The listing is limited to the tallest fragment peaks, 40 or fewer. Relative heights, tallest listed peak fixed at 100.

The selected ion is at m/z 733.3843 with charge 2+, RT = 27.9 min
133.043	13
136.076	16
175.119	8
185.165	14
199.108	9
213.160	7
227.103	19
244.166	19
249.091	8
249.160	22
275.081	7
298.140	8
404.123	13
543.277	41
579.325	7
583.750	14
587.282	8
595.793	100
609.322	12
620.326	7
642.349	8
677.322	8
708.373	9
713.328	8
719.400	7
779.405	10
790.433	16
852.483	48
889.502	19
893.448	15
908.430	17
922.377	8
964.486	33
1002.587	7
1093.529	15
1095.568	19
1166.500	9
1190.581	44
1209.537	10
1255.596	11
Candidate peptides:
- M(ox)TNTLVAVTGSEVK, probable, 90%
Precursor mass error: +3.2 ppm | Intensity explained: 9% | Bond coverage: 6 of 13 | Measured neutral mass: 1464.754 Da
Peak assignments:
  249.09 b2
  620.33 y6
  719.40 y7
  790.43 y8
  889.50 y9
  1002.59 y10
Probably co-isolated: VLC(cam)GGEPIVPSDPK (2+), giving b2 213.16, y2 244.17, y5 543.28, y6 642.35, b7 713.33, y8 852.48, y11 1095.57, y12 1255.60

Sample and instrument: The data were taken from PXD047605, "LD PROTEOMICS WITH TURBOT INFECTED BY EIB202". Organism of origin: Scophthalmus maximus. For digestion, trypsin was used. Setup: Q Exactive HF, HCD.